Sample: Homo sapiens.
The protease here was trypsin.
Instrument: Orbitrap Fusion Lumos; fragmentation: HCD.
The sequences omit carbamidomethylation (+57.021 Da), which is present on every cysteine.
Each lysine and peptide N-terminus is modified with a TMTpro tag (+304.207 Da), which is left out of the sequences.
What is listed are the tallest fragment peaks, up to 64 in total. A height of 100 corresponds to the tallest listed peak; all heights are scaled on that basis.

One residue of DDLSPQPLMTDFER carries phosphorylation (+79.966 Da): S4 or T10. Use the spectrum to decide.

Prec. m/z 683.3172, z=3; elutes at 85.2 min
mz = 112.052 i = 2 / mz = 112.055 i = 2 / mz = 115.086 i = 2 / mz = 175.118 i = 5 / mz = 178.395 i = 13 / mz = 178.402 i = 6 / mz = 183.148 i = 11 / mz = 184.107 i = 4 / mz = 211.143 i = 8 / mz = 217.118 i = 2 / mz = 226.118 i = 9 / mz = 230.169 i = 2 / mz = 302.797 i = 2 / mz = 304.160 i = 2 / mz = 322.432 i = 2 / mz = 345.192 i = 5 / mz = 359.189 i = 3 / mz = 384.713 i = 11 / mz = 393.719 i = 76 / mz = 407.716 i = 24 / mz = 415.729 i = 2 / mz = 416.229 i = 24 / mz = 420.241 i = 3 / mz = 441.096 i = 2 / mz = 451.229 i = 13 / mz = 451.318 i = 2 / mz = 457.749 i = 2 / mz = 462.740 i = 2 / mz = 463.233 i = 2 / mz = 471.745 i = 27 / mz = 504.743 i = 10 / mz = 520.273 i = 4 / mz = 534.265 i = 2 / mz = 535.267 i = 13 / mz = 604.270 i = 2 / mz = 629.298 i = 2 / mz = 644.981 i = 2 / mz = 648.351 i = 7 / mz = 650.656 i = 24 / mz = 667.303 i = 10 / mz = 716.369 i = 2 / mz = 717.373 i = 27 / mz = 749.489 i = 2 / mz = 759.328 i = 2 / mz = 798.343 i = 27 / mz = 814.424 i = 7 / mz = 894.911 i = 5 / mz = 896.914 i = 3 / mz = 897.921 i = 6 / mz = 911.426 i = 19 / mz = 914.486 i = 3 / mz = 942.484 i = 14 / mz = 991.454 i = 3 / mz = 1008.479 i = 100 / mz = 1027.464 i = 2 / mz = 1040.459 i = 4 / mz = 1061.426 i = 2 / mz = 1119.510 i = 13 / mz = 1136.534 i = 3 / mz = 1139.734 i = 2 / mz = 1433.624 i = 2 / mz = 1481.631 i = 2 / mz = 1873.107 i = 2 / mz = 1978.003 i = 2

Result: site S4, DDLS[Phospho]PQPLMTDFER. Take y(6) at 798.343, y(7) at 911.426 and y(8) at 1008.479: this evidence fits S4 and not T10.

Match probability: 99%
Annotation: 175.12 (y(1)) | 183.15 (int. PL-CO) | 211.14 (int. PL) | 226.12 (y(3)++) | 304.16 (y(2)) | 420.24 (b(1)) | 451.23 (y(3)) | 504.74 (y(8)++) | 535.27 (b(2)) | 648.35 (b(3)) | 650.66 (precursor-H3PO4+++) | 667.30 (y(5)) | 717.37 (b(4)-H3PO4) | 798.34 (y(6)) | 814.42 (b(5)-H3PO4) | 911.43 (y(7)) | 942.48 (b(6)-H3PO4) | 991.45 (y(8)-NH3) | 1008.48 (y(8)) | 1040.46 (b(6)) | 1119.51 (b(7)-H2O) | 1136.53 (y(9))